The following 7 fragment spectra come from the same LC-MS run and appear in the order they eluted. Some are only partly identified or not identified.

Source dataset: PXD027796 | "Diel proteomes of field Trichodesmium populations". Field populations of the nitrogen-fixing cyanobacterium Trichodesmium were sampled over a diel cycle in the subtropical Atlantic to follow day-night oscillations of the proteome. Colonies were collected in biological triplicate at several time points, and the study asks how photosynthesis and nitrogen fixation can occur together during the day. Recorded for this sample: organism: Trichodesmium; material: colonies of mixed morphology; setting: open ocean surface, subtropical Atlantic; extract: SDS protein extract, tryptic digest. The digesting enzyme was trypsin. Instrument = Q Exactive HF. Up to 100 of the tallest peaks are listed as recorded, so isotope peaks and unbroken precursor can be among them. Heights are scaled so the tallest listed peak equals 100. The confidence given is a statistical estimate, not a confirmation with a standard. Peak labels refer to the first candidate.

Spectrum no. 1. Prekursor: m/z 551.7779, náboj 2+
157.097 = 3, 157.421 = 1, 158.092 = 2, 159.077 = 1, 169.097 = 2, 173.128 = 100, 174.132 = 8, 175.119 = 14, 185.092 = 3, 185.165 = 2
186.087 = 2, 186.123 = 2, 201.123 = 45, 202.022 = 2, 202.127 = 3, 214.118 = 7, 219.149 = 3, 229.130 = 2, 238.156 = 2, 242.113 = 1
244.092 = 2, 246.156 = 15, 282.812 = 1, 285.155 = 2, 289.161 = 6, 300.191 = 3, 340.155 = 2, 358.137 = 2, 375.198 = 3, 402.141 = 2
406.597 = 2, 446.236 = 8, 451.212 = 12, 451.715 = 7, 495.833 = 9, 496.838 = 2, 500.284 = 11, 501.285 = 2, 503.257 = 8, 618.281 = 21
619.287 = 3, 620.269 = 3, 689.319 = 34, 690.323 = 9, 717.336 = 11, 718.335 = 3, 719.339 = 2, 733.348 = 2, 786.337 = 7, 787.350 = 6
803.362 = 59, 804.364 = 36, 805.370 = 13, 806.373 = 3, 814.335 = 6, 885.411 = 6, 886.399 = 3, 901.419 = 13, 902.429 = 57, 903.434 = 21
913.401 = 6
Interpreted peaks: 175.119 = y(1), 246.156 = y(2), 375.198 = y(3), 446.236 = y(4), 618.281 = y(5), 689.319 = y(6), 803.362 = y(7), 902.429 = y(8), 201.123 = b(2), 300.191 = b(3), 158.092 = y(1)-NH3, 229.130 = y(2)-NH3, 786.337 = y(7)-NH3, 885.411 = y(8)-NH3, 173.128 = a(2), 186.087 = internal NA, 186.123 = internal VN-CO, 214.118 = internal VN, 244.092 = internal AD(cam), 285.155 = internal VNA, 358.137 = internal NAD(cam), 174.132 = a(2) iso1, 202.127 = b(2) iso1, 619.287 = y(5) iso1, 690.323 = y(6) iso1, 804.364 = y(7) iso1, 805.370 = y(7) iso2, 806.373 = y(7) iso3, 903.434 = y(8) iso1
Leading candidate: SIVNAD(cam)AEAR [0.70]

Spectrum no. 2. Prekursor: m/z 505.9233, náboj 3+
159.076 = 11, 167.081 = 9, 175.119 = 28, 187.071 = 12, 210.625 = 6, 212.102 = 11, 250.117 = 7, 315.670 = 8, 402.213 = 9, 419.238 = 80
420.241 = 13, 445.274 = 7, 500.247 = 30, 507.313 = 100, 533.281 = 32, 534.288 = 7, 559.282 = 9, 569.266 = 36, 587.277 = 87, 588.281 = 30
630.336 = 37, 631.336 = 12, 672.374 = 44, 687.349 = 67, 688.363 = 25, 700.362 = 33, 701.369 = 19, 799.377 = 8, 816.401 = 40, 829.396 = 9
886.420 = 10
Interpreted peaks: no ion series assigned
Leading candidate: no reliable match

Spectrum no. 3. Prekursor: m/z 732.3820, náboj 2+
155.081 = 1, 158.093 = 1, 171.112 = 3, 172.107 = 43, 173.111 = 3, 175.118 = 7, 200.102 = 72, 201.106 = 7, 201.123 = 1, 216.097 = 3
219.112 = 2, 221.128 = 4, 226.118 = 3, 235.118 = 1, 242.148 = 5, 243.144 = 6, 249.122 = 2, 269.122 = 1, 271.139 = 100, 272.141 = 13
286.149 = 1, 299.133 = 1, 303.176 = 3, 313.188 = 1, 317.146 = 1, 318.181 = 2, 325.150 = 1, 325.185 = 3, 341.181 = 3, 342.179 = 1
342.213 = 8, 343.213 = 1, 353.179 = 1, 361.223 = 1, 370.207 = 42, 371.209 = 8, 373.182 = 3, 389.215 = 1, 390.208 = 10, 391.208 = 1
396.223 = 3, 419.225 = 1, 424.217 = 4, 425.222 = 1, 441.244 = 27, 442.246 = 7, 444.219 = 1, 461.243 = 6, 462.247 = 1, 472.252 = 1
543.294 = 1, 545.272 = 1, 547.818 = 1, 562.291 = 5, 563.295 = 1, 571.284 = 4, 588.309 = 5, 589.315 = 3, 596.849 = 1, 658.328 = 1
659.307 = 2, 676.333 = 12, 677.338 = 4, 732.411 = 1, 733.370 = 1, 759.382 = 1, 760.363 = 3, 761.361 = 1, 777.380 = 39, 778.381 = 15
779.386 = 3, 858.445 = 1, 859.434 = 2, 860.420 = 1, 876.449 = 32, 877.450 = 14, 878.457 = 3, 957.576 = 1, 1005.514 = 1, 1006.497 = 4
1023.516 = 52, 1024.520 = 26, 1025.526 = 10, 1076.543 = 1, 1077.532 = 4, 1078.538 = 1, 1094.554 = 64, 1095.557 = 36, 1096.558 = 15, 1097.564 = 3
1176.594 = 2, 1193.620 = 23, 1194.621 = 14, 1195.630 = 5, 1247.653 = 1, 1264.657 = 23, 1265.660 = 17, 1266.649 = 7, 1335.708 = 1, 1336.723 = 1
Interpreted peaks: 175.118 = y(1), 303.176 = y(2), 390.208 = y(3), 461.243 = y(4), 562.291 = y(5), 676.333 = y(6), 777.380 = y(7), 876.449 = y(8), 1023.516 = y(9), 1094.554 = y(10), 1193.620 = y(11), 1264.657 = y(12), 200.102 = b(2), 271.139 = b(3), 370.207 = b(4), 441.244 = b(5), 588.309 = b(6), 158.093 = y(1)-NH3, 286.149 = y(2)-NH3, 373.182 = y(3)-NH3, 444.219 = y(4)-NH3, 658.328 = y(6)-H2O, 659.307 = y(6)-NH3, 858.445 = y(8)-H2O, 1005.514 = y(9)-H2O, 1006.497 = y(9)-NH3, 1076.543 = y(10)-H2O, 1077.532 = y(10)-NH3, 1176.594 = y(11)-NH3, 172.107 = a(2), 243.144 = a(3), 342.213 = a(4), 171.112 = internal AV, 201.123 = internal VT, 216.097 = internal TN, 219.112 = internal AF, 242.148 = internal AAV, 299.133 = internal TNT-H2O, 313.188 = internal AAVA, 317.146 = internal TNT, 318.181 = internal VAF, 389.215 = internal AVAF, 419.225 = internal AFVT, 173.111 = a(2) iso1, 201.106 = b(2) iso1, 272.141 = b(3) iso1, 343.213 = a(4) iso1, 371.209 = b(4) iso1, 391.208 = y(3) iso1, 442.246 = b(5) iso1, 462.247 = y(4) iso1, 563.295 = y(5) iso1, 589.315 = b(6) iso1, 677.338 = y(6) iso1, 778.381 = y(7) iso1, 779.386 = y(7) iso2, 877.450 = y(8) iso1, 878.457 = y(8) iso2, 1024.520 = y(9) iso1, 1025.526 = y(9) iso2, 1078.538 = y(10)-NH3 iso1, 1095.557 = y(10) iso1, 1096.558 = y(10) iso2, 1097.564 = y(10) iso3, 1194.621 = y(11) iso1, 1195.630 = y(11) iso2, 1265.660 = y(12) iso1
Leading candidate: (cam)-AAAVAFVTNTASQR [0.75]

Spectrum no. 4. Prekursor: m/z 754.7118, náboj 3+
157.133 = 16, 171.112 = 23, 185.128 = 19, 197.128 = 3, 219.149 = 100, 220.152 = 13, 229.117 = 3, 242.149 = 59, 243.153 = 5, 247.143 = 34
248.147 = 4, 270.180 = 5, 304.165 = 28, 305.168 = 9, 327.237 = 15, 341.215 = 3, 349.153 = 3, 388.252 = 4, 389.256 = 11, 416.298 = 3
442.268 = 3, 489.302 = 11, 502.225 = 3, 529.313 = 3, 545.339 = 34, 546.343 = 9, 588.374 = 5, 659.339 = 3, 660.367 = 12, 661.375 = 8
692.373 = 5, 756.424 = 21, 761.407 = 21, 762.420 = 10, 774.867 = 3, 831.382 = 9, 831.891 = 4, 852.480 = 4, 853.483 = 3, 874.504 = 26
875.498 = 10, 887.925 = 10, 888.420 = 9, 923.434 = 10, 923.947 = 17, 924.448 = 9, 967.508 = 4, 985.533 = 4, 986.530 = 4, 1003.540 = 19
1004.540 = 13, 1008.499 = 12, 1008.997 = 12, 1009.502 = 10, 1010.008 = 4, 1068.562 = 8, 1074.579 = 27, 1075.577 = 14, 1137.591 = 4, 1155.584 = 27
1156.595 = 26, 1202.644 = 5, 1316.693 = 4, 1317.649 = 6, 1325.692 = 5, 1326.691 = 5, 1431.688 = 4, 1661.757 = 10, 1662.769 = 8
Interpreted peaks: no ion series assigned
Leading candidate: no confident match

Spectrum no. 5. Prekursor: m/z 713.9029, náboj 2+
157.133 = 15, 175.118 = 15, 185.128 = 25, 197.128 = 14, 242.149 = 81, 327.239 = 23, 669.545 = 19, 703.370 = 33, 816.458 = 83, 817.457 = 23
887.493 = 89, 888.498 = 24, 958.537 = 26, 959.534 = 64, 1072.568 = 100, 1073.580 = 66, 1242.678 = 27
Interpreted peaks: 175.118 = y(1), 703.370 = y(5), 816.458 = y(6), 887.493 = y(7), 958.537 = y(8), 1072.568 = y(9), 1242.678 = y(11), 185.128 = b(2), 242.149 = b(3), 157.133 = a(2), 817.457 = y(6) iso1, 888.498 = y(7) iso1, 1073.580 = y(9) iso1
Leading candidate: LAGLNAAIQTIE(cam)R [0.70]

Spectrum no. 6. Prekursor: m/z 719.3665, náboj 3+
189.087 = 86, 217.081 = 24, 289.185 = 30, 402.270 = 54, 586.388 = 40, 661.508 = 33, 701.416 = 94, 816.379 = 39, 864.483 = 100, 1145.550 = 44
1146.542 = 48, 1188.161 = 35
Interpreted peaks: no ion series assigned
Leading candidate: unknown

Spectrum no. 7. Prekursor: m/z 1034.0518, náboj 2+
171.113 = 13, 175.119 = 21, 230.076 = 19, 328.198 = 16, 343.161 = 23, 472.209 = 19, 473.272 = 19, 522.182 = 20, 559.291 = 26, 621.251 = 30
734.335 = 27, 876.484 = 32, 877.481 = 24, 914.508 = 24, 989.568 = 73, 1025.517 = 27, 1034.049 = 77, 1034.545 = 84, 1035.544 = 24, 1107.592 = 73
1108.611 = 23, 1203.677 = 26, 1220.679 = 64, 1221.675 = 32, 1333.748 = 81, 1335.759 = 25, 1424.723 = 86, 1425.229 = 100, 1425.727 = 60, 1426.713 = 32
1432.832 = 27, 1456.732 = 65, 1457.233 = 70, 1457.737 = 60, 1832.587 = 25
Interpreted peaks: 1107.592 = y(10), 1220.679 = y(11), 1333.748 = y(12), 1432.832 = y(13), 171.113 = b(2), 343.161 = b(4), 472.209 = b(5), 734.335 = b(7), 1203.677 = y(11)-NH3, 1034.049 = precursor^2+, 230.076 = internal GGD, 1034.545 = precursor^2+ iso1, 1221.675 = y(11) iso1
Leading candidate: LGGDEYVLLAEKDILAIVN + a sodium ion in place of a proton (+21.982 Da) (site open) [0.40]